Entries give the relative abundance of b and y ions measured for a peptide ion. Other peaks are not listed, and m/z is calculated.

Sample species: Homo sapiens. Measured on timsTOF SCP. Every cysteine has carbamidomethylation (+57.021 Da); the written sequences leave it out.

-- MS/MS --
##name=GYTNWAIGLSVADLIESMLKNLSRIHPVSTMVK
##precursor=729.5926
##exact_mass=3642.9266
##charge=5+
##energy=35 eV
246.181 <63> <y2>
377.222 <98> <y3>
436.183 <90> <b4>
622.262 <45> <b5>
664.370 <71> <y6>
741.417 <97> <y13^2+>
761.423 <86> <y7>
805.464 <93> <y14^2+>
806.383 <83> <b7>
862.006 <64> <y15^2+>
1035.564 <100> <y18^2+>
1241.680 <60> <y22^2+>

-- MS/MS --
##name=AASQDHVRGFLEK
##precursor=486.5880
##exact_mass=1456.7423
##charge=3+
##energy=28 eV
230.114 <49> <b3>
276.155 <22> <y2>
389.239 <49> <y3>
424.753 <24> <y7^2+>
433.217 <100> <b8^2+>
493.283 <48> <y8^2+>
535.262 <31> <b10^2+>
550.796 <76> <y9^2+>
593.329 <40> <y5>
614.825 <57> <y10^2+>
658.341 <70> <y11^2+>
693.860 <47> <y12^2+>
709.326 <47> <b7>
749.430 <54> <y6>
848.499 <48> <y7>
985.558 <26> <y8>

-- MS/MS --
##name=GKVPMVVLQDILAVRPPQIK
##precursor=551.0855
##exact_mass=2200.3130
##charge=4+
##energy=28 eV
412.757 <81> <b8^2+>
511.329 <100> <y9^2+>
513.285 <47> <b5>
567.872 <74> <y10^2+>
612.354 <84> <b6>
625.385 <58> <y11^2+>
689.414 <67> <y12^2+>
711.422 <53> <b7>
745.956 <53> <y13^2+>
824.506 <85> <b8>
908.568 <54> <y8>
1021.652 <41> <y9>
1134.736 <39> <y10>

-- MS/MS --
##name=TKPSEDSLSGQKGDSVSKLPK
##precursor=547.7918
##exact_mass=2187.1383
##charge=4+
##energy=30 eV
243.176 <74> <y4^2+>
244.166 <43> <y2>
286.692 <55> <y5^2+>
327.203 <89> <b3>
357.250 <51> <y3>
473.230 <40> <b9^2+>
485.345 <57> <y4>
529.814 <54> <y10^2+>
543.277 <14> <b5>
572.377 <32> <y5>
593.843 <73> <y11^2+>
622.354 <84> <y12^2+>
658.304 <26> <b6>
665.870 <74> <y13^2+>
671.445 <48> <y6>
715.842 <62> <b14^2+>
722.412 <93> <y14^2+>
745.336 <60> <b7>
758.477 <41> <y7>
759.358 <38> <b15^2+>
765.928 <58> <y15^2+>
823.441 <49> <y16^2+>
858.420 <100> <b8>
887.963 <74> <y17^2+>
930.525 <43> <y9>
931.479 <99> <y18^2+>
1058.620 <73> <y10>

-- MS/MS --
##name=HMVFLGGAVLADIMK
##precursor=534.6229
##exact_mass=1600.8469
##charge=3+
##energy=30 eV
269.107 <100> <b2>
278.153 <56> <y2>
368.175 <24> <b3>
391.237 <78> <y3>
395.231 <64> <y7^2+>
506.264 <47> <y4>
513.284 <59> <b10^2+>
515.244 <57> <b4>
577.301 <56> <y5>
628.328 <13> <b5>
685.349 <68> <b6>
690.385 <96> <y6>
742.370 <48> <b7>
789.454 <49> <y7>
813.408 <42> <b8>
860.491 <28> <y8>
912.476 <32> <b9>
917.512 <33> <y9>
974.534 <47> <y10>

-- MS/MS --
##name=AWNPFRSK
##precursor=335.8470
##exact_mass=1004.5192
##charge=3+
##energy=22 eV
234.145 <65> <y2>
258.124 <37> <b2>
317.687 <57> <y5^2+>
374.709 <68> <y6^2+>
390.246 <43> <y3>
537.314 <100> <y4>
634.367 <100> <y5>
748.410 <54> <y6>

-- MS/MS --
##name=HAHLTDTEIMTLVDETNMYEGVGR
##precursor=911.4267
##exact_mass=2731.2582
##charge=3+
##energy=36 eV
232.140 <60> <y2>
331.209 <31> <y3>
388.230 <47> <y4>
453.209 <49> <b8^2+>
509.751 <43> <b9^2+>
513.737 <61> <y9^2+>
517.273 <67> <y5>
575.271 <49> <b10^2+>
578.259 <43> <y10^2+>
625.795 <100> <b11^2+>
635.772 <48> <y11^2+>
680.336 <52> <y6>
682.337 <53> <b12^2+>
685.306 <45> <y12^2+>
731.872 <59> <b13^2+>
741.848 <12> <y13^2+>
789.385 <26> <b14^2+>
811.377 <29> <y7>
853.906 <45> <b15^2+>
904.430 <43> <b16^2+>
905.411 <34> <b8>
925.420 <33> <y8>
961.452 <10> <b17^2+>
1018.495 <39> <b9>
1026.467 <32> <y9>
1086.993 <45> <y19^2+>
1155.510 <5> <y10>
1250.583 <12> <b11>
1251.070 <72> <b22^2+>
1270.537 <36> <y11>
1369.605 <16> <y12>

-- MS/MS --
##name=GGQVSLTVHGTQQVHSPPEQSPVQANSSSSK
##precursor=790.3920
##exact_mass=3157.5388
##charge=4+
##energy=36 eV
502.754 <11> <y10^2+>
542.293 <70> <b6>
609.284 <52> <y6>
680.321 <79> <y7>
808.380 <49> <y8>
970.485 <32> <b19^2+>
1004.501 <65> <y10>
1078.030 <100> <b21^2+>
1176.091 <65> <b23^2+>
1258.610 <51> <y24^2+>